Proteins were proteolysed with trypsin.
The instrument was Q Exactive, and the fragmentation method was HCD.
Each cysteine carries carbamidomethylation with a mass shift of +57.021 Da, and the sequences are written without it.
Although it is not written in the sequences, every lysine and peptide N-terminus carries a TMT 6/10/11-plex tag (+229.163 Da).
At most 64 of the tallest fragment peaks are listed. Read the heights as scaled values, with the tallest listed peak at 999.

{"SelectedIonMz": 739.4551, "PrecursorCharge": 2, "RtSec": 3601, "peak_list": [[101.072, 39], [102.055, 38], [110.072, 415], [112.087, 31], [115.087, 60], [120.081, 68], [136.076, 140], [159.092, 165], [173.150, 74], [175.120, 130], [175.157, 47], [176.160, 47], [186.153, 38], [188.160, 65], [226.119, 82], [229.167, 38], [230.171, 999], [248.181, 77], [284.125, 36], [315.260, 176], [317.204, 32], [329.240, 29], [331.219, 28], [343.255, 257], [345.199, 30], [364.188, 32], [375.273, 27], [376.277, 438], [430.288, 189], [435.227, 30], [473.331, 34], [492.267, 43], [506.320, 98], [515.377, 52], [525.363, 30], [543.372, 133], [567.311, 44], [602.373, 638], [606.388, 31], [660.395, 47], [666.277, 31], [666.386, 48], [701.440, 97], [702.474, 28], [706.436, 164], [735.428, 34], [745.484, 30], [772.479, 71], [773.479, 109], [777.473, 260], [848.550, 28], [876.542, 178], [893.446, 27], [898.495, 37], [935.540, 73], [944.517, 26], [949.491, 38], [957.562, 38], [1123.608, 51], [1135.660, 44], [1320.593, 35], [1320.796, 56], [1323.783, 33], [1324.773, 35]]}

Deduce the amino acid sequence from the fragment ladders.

A precursor at m/z 739.4551 with charge 2+ means a neutral mass of 1476.896 Da.

y-ion ladder, read starting at the C-terminus, from H2O plus a proton (19.018):
y1 376.277: +357.259 = K(+229.16)
y3 602.373: +226.096 = a gap that could be E + P
y4 701.440: +99.067 = V
y5 772.479: +71.039 = A
y6 935.540: +163.061 = Y
y8 1135.660: +200.120 = a gap that could be L/I + S, or T + V
Subtract the last y ion from the whole peptide (MH+): 342.24 = L/I with the terminal +229.16

Series: b; read from: N-terminus; start: a proton (1.007):
b1 343.255: +342.248 = L/I with the terminal +229.16
b2 430.288: +87.033 = S
b3 543.372: +113.084 = L/I
b4 706.436: +163.064 = Y
b5 777.473: +71.037 = A
b6 876.542: +99.069 = V
From the last b ion to the whole peptide (MH+, less water): 583.35 = an unassigned stretch

Combined: LSLYAV{226.096}K. These steps give only the mass of each gap. I and L are not distinguished.

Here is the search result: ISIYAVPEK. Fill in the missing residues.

- PE: calculated 226.095, observed 226.096
Whole peptide: calculated 1476.896 Da, measured 1476.896.

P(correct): 99%
What each peak is:
- 102.055: imm. E
- 136.076: imm. Y
- 230.171: whole tag
- 315.260: a1
- 343.255: b1
- 364.188: int SIY
- 376.277: y1
- 430.288: b2
- 435.227: int SIYA
- 515.377: a3
- 525.363: b3-H2O
- 543.372: b3
- 602.373: y3
- 701.440: y4
- 706.436: b4
- 772.479: y5
- 777.473: b5
- 848.550: a6
- 876.542: b6
- 935.540: y6
- 1135.660: y8